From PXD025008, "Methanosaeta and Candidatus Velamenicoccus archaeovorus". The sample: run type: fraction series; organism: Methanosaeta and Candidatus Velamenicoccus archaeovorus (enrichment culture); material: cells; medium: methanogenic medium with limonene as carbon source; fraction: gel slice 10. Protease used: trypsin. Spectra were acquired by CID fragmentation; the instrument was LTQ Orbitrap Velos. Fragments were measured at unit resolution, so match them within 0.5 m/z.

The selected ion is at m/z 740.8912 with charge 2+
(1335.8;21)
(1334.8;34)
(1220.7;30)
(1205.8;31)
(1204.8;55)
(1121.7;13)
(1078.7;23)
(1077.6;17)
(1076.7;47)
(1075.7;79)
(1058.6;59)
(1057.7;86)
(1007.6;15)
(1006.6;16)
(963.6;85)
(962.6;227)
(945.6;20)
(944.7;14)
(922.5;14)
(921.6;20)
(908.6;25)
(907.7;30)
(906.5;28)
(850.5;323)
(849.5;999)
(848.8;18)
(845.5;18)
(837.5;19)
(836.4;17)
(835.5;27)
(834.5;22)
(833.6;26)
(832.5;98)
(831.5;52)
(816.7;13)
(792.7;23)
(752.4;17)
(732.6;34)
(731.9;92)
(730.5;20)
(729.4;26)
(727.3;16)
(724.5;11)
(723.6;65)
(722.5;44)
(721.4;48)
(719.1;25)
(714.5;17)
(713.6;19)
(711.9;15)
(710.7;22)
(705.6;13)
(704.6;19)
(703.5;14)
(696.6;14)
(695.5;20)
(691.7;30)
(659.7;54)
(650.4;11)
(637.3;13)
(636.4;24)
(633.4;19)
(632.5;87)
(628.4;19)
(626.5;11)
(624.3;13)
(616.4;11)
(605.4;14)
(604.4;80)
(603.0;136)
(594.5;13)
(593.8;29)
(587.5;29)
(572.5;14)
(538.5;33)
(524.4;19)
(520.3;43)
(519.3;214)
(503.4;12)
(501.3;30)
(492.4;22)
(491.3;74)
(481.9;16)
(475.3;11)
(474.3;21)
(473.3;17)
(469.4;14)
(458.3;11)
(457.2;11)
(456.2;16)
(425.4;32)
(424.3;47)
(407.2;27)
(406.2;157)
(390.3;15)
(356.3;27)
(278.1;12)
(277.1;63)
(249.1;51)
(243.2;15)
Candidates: {"YLEIIPGRDYNK": "99%"}
Modifications: none
Error: -2.9 ppm
Intensity explained: 68%
Observed mass: 1479.768 Da
Assignments:
277.1,b2
406.2,b3
424.3,y3
491.3,a4
501.3,b4-18
519.3,b4
520.3,b4 13C
538.5,y9^2+
603.0,y10^2+
604.4,a5
632.5,b5
633.4,b5 13C
729.4,b6
731.9,precursor-18^2+
831.5,y7-18
832.5,y7-17
833.6,y7-17 13C
849.5,y7
850.5,y7 13C
962.6,y8
963.6,y8 13C
1057.7,b9
1075.7,y9
1076.7,y9 13C
1204.8,y10
1205.8,y10 13C
1220.7,b10
1334.8,b11
1335.8,b11 13C